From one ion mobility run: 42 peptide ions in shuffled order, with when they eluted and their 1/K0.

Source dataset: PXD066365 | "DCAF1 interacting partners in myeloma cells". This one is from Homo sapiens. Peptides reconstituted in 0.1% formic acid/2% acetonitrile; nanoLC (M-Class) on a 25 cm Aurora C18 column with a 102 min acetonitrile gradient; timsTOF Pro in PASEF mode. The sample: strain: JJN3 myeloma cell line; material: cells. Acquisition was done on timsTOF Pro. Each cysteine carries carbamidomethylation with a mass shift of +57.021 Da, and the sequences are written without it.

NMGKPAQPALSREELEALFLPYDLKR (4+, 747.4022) RT 95.9 min; 1/K0 = 1.014
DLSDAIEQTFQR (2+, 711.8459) RT 92.8 min; 1/K0 = 0.977
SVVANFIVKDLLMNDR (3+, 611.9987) RT 100.9 min; 1/K0 = 0.873
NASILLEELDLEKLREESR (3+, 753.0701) RT 91.7 min; 1/K0 = 0.978
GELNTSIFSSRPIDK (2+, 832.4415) RT 99.3 min; 1/K0 = 1.077
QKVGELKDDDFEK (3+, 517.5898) RT 39.8 min; 1/K0 = 0.810
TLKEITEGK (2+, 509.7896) RT 32.5 min; 1/K0 = 0.839
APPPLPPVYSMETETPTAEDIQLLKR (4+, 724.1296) RT 97.6 min; 1/K0 = 0.958
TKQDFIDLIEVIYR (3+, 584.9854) RT 106.5 min; 1/K0 = 0.845
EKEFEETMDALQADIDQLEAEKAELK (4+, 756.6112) RT 106.8 min; 1/K0 = 0.952
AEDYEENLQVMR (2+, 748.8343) RT 65.7 min; 1/K0 = 0.984
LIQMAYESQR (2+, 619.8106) RT 53.5 min; 1/K0 = 0.915
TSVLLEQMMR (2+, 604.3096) RT 80.7 min; 1/K0 = 0.879
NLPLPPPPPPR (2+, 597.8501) RT 64.9 min; 1/K0 = 0.873
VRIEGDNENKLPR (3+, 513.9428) RT 38.1 min; 1/K0 = 0.793
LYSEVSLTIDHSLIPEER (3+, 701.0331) RT 91.6 min; 1/K0 = 0.878
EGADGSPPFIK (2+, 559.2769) RT 54.5 min; 1/K0 = 0.831
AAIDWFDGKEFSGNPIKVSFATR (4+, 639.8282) RT 98.4 min; 1/K0 = 0.894
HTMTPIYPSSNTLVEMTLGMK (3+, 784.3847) RT 97.9 min; 1/K0 = 1.015
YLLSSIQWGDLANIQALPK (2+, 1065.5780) RT 109.3 min; 1/K0 = 1.184
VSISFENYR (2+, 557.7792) RT 66.5 min; 1/K0 = 0.868
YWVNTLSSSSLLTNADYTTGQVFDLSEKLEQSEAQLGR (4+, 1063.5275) RT 113.7 min; 1/K0 = 1.185
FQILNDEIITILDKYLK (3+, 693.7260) RT 115.5 min; 1/K0 = 0.961
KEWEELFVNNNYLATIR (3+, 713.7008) RT 98.0 min; 1/K0 = 0.888
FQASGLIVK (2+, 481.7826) RT 59.9 min; 1/K0 = 0.818
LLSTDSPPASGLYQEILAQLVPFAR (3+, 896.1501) RT 118.8 min; 1/K0 = 1.070
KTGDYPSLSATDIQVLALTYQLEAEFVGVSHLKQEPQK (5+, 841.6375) RT 113.9 min; 1/K0 = 1.069
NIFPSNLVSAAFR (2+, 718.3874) RT 99.8 min; 1/K0 = 0.975
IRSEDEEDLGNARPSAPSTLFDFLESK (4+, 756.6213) RT 96.9 min; 1/K0 = 0.876
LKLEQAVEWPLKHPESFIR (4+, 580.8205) RT 89.4 min; 1/K0 = 0.898
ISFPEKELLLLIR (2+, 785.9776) RT 104.1 min; 1/K0 = 1.105
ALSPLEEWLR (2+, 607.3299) RT 97.6 min; 1/K0 = 0.911
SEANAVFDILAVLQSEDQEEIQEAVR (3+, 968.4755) RT 118.6 min; 1/K0 = 1.003
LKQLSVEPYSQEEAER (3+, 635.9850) RT 54.5 min; 1/K0 = 0.836
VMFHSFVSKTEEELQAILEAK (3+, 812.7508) RT 107.8 min; 1/K0 = 0.953
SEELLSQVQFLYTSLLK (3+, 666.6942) RT 115.4 min; 1/K0 = 0.905
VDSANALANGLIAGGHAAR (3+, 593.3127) RT 67.0 min; 1/K0 = 0.873
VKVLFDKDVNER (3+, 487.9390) RT 45.2 min; 1/K0 = 0.777
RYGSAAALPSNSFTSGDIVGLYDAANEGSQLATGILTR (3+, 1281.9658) RT 110.5 min; 1/K0 = 1.210
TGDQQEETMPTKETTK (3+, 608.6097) RT 32.9 min; 1/K0 = 0.838
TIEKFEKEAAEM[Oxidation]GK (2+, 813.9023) RT 40.7 min; 1/K0 = 1.060
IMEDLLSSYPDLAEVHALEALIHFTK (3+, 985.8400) RT 114.1 min; 1/K0 = 1.039